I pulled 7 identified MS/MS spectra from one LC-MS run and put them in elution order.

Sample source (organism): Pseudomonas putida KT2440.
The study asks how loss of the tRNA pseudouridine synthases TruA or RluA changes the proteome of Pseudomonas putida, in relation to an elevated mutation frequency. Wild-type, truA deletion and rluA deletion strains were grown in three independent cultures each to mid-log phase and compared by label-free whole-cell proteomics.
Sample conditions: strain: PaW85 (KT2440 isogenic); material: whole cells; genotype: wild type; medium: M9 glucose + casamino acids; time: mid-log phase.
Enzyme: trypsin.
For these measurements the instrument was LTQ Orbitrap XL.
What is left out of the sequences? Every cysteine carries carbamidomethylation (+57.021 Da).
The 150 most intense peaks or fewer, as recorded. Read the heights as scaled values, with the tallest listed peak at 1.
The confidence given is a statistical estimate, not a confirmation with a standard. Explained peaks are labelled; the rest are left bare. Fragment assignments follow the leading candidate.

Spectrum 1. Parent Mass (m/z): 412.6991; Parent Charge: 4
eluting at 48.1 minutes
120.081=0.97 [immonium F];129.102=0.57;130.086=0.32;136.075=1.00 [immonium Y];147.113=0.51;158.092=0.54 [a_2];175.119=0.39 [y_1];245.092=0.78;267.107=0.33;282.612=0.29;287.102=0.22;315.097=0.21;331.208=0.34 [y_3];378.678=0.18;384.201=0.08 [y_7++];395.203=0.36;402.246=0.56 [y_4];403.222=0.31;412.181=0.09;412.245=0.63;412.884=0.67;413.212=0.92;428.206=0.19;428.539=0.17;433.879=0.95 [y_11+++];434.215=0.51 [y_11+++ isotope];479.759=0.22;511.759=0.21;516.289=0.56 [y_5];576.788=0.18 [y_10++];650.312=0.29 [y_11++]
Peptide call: NAYFNRDNHNAGVR
How sure: secure
Alternative assignments: none close

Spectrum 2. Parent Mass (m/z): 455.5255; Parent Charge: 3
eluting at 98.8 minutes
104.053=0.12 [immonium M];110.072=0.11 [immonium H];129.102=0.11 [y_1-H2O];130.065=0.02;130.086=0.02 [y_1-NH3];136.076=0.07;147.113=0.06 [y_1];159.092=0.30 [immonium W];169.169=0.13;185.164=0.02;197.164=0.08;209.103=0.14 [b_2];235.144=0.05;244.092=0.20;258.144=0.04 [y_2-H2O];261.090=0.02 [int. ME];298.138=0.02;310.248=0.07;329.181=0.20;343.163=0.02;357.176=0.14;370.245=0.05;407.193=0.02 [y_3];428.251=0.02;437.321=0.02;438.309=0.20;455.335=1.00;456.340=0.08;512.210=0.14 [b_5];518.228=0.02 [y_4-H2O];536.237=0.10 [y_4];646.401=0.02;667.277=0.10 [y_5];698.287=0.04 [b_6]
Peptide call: HATSDWMEMEK
How sure: secure
Alternative assignments: none close

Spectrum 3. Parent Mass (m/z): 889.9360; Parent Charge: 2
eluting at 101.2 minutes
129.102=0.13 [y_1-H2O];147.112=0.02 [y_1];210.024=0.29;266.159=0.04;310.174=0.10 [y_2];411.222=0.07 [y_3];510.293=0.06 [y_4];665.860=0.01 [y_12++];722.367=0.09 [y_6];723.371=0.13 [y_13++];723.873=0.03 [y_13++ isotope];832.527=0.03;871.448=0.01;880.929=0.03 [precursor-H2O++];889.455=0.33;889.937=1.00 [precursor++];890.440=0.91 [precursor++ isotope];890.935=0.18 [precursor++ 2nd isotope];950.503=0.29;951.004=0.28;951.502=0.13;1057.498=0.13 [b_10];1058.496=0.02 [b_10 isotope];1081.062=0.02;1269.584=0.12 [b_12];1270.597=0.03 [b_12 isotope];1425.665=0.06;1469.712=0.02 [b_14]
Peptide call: FADDRNIGPAPDVTYK
How sure: probable
Alternative assignments: none close

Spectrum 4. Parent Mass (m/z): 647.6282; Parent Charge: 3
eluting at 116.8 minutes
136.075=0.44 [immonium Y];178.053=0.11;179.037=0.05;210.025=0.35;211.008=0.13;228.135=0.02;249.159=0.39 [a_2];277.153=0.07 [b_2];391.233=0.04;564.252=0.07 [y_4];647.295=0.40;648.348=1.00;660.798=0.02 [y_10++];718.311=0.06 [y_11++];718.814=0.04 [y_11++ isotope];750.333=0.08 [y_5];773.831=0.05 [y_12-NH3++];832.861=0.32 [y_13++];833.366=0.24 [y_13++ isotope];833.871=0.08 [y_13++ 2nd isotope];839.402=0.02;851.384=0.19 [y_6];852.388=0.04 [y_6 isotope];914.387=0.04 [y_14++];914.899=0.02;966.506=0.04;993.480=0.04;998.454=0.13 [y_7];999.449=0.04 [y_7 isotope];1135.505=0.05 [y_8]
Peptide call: LYTQDGQHFTWTCQR
How sure: secure
Alternative assignments: none close

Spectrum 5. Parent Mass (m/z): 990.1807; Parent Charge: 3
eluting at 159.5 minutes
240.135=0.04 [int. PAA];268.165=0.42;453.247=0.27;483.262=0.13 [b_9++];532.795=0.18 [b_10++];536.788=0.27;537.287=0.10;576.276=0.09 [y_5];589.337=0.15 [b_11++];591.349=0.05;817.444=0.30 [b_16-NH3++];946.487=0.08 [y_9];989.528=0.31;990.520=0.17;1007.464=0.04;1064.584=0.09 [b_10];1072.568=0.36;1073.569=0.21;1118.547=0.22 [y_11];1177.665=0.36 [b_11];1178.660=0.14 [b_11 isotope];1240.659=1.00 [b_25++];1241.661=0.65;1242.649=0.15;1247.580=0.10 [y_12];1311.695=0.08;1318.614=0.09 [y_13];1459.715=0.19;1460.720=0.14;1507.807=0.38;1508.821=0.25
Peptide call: TATVDRAHLVLPAASFAEGDGTLVSQEGR
How sure: probable
Alternative assignments: none close

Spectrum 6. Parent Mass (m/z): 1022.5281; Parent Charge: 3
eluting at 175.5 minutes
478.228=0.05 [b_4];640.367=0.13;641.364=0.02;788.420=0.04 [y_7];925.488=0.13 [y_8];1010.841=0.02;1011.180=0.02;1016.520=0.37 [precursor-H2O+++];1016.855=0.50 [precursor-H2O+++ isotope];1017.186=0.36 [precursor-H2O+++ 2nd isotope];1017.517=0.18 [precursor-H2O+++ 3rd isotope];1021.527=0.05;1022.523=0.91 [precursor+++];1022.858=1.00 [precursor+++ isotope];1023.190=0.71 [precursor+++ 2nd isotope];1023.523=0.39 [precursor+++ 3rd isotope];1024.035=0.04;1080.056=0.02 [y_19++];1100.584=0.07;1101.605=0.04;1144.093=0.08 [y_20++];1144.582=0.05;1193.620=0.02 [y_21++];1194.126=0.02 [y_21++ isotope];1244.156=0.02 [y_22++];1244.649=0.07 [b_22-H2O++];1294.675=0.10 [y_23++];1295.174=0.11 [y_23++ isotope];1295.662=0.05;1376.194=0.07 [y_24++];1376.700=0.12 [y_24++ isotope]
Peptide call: EGKYTTVQLHIVAESENQLHDINSALR
How sure: probable
Alternative assignments: none close

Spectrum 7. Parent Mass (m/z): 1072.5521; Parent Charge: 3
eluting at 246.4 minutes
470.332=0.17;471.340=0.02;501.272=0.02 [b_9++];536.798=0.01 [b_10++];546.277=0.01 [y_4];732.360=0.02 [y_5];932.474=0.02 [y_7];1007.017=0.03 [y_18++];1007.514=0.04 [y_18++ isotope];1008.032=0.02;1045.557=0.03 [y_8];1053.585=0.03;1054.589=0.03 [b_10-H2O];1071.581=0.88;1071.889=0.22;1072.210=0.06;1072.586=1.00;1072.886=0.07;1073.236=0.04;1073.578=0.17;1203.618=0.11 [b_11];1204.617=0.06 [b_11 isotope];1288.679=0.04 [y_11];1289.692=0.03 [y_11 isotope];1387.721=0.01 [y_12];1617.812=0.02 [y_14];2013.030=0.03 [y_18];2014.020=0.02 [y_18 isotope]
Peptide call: YRGEATPLLAMPGQIDDVGSVLSLWHAYR
How sure: probable
Alternative assignments: none close